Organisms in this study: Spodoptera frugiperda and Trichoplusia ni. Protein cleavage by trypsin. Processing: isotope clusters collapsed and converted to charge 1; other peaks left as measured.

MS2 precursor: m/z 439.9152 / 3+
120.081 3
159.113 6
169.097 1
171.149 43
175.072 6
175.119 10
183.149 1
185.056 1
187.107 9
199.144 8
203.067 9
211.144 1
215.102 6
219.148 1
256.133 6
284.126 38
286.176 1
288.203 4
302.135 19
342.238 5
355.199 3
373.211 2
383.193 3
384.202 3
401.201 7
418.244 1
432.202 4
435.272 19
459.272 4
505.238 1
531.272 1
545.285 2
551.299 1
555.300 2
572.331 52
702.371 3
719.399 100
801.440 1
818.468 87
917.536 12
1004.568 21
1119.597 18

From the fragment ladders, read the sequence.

Precursor neutral mass is 1316.724 Da (m/z 439.9152, charge state 3+).

y series, read from the C-terminus, beginning at water plus a proton (19.018):
y1 175.119: +156.101 = R
y2 288.203: +113.084 = L/I
y3 435.272: +147.069 = F
y4 572.331: +137.059 = H
y5 719.399: +147.068 = F
y6 818.468: +99.069 = V
y7 917.536: +99.068 = V
y8 1004.568: +87.032 = S
y9 1119.597: +115.029 = D
Spacing between the final y ion and MH+: 198.13 = perhaps V + V

Reading from the N-terminal end, the b series starts at a proton (1.007):
b2 199.144: +198.137 = perhaps V + V
b4 401.201: +202.057 = a gap that fits D + S (order open)

What the steps support is [198.137 Da]DSVVFHFLR; they leave the rest open. I and L are not distinguished.

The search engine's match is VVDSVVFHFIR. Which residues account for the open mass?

Gap 198.137 -> VV (198.137)
Peptide mass: 1316.724 Da (calculated).

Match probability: 99%
Identified fragments: [(120.081, "immonium F"), (159.113, "SV-CO internal"), (169.097, "SV-H2O internal"), (171.149, "a2"), (175.072, "DS-CO internal"), (175.119, "y1"), (185.056, "DS-H2O internal"), (187.107, "SV internal"), (199.144, "b2"), (203.067, "DS internal"), (215.102, "VD internal"), (284.126, "VDS-H2O internal"), (286.176, "a3"), (288.203, "y2"), (302.135, "VDS internal"), (373.211, "a4"), (383.193, "b4-H2O"), (384.202, "VFH internal"), (401.201, "b4"), (418.244, "y3-NH3"), (432.202, "FHF internal"), (435.272, "y3"), (459.272, "y7++"), (531.272, "VFHF internal"), (545.285, "FHFI internal"), (551.299, "y9-H2O++"), (555.300, "y4-NH3"), (572.331, "y4"), (702.371, "y5-NH3"), (719.399, "y5"), (801.440, "y6-NH3"), (818.468, "y6"), (917.536, "y7"), (1004.568, "y8"), (1119.597, "y9")]